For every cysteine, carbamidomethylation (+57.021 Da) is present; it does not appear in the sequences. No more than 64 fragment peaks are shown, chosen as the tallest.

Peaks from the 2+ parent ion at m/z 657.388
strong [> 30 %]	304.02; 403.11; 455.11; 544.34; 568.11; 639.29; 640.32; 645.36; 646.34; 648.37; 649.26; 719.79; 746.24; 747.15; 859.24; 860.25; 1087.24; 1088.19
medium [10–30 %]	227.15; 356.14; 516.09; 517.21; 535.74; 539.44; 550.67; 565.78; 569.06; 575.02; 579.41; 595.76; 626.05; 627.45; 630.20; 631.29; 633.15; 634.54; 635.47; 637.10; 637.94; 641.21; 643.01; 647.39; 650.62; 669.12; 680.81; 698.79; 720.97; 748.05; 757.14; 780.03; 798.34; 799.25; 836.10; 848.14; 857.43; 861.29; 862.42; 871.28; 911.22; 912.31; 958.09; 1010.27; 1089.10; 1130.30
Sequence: LIEVLTELVER
Est. probability: 99%
Molecular formula: C59H104N14O19
Calculated mass: 1312.7602 Da
Intensity explained: 46%
Cleavages seen: 8 of 10
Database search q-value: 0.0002
Order taken from the database: E10-R11
What each peak is:
  645.36 y5+
  648.37 prec-H2O++
  746.24 y6+
  568.11 b5+
  403.11 y3+
  747.15 y6+ isotope
  1087.24 y9+
  1088.19 y9+ isotope
  859.24 y7+
  304.02 y2+
  455.11 b4+
  544.34 y9++
  516.09 y4+
  911.22 b8+
  569.06 b5+ isotope
  912.31 b8+ isotope
  1010.27 b9+
  798.34 b7+
  356.14 b3+
  669.12 b6+
  227.15 b2+

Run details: The proteins had been digested by trypsin. The data were collected using CID fragmentation. Expect fragment mass errors of up to 0.5 m/z.